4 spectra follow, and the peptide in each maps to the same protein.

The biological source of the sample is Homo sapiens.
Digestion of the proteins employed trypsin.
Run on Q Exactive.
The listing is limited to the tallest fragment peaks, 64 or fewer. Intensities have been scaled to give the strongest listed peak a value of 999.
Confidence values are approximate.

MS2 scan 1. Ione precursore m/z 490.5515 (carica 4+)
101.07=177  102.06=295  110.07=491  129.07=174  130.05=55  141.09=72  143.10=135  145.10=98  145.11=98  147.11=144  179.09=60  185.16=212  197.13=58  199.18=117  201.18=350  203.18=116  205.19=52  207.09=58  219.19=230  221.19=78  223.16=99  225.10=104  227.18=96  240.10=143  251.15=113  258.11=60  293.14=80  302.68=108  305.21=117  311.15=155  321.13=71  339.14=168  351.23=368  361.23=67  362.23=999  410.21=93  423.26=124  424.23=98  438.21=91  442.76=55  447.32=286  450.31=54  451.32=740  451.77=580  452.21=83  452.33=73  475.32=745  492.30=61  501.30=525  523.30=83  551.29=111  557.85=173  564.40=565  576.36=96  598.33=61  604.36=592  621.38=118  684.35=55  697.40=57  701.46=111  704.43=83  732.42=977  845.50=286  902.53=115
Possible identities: {"(+304.21)-GLEQLLVGGSHLK(+304.21)": "99%"}
Interpreted peaks:
451.32	y1
564.40	y2
701.46	y3
351.23	y3++
423.26	y5++
902.53	y6
451.77	y6++
501.30	y7++
557.85	y8++
362.23	b1
475.32	b2
604.36	b3
732.42	b4
845.50	b5
442.76	y6-H2O++
492.30	y7-H2O++
447.32	a2
576.36	a3
704.43	a4
199.18	LL-CO internal
207.09	SH-H2O internal
223.16	HL-CO internal
225.10	SH internal
227.18	LL internal
240.10	EQ-H2O internal
251.15	HL internal
258.11	EQ internal
339.14	GGSH internal
101.07	imm(Q)
102.06	imm(E)
110.07	imm(H)
305.21	intact tag

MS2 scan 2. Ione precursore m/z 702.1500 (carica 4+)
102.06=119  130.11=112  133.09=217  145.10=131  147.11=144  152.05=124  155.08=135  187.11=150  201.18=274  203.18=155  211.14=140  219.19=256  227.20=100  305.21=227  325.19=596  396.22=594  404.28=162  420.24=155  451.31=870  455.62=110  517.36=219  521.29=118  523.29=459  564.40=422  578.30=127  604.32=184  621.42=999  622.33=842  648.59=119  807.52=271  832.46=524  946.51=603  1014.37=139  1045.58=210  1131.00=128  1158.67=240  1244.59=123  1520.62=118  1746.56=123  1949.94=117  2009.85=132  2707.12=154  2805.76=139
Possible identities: {"(+304.21)-DTTPLNVLC(+57.02)SPGIQVVSVGIK(+304.21)": "99%"}
Interpreted peaks:
451.31	y1
564.40	y2
621.42	y3
807.52	y5
420.24	b1
521.29	b2
622.33	b3
832.46	b5
946.51	b6
1045.58	b7
1158.67	b8
604.32	b3-H2O
155.08	PG internal
187.11	VS internal
211.14	PL internal
325.19	PLN internal
396.22	PGIQ internal
305.21	intact tag

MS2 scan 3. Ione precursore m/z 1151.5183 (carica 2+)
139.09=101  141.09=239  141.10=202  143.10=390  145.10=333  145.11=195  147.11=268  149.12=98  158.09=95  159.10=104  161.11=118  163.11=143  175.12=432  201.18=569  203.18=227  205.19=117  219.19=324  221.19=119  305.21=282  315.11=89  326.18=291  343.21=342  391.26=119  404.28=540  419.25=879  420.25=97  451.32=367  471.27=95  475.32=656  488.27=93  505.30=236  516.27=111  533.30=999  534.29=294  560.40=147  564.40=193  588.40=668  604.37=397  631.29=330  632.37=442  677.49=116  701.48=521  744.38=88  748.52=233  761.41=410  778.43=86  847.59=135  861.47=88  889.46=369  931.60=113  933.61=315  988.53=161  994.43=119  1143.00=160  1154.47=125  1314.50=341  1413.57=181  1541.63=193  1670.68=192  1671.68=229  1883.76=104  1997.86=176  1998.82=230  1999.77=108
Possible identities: {"(+304.21)-NNVEQVC(+57.02)C(+57.02)SFEC(+57.02)QPAR": "99%"}
Interpreted peaks:
175.12	y1
343.21	y3
471.27	y4
631.29	y5
994.43	y8
1154.47	y9
1314.50	y10
1413.57	y11
1541.63	y12
1670.68	y13
1883.76	y15
419.25	b1
533.30	b2
632.37	b3
761.41	b4
889.46	b5
988.53	b6
158.09	y1-NH3
326.18	y3-NH3
516.27	b2-NH3
744.38	b4-NH3
391.26	a1
505.30	a2
604.37	a3
861.47	a5
1143.00	parent-NH3++
1671.68	y13 iso1

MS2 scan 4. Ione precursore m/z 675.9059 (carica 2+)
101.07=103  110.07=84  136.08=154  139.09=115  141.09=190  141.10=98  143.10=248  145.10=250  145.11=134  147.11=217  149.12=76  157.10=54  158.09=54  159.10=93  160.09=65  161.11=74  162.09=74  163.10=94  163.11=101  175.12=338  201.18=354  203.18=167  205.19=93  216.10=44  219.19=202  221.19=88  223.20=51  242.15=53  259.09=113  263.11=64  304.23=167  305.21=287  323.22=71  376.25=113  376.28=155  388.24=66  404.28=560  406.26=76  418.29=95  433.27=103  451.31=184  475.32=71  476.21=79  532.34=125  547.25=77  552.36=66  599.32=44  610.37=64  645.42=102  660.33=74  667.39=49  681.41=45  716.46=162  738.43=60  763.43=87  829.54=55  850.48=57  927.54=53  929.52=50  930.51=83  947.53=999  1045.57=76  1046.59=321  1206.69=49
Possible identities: {"(+304.21)-VPSYQALLR": "98%"}
Interpreted peaks:
175.12	y1
850.48	y7
947.53	y8
404.28	b1
158.09	y1-NH3
929.52	y8-H2O
930.51	y8-NH3
1046.59	b7-NH3
376.28	a1
667.39	parent-NH3++
476.21	PSYQ internal
547.25	PSYQA internal
660.33	PSYQAL internal
101.07	imm(Q)
136.08	imm(Y)

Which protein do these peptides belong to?
Collagen alpha-1(VI) chain (COL6A1, P12109).

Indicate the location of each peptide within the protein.
GLEQLLVGGSHLK (136-148), NNVEQVCCSFECQPAR (241-256), DTTPLNVLCSPGIQVVSVGIK (737-757), VPSYQALLR (1006-1014).

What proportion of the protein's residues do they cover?
Residues covered: 59; residues in the protein: 1028; coverage: 6%.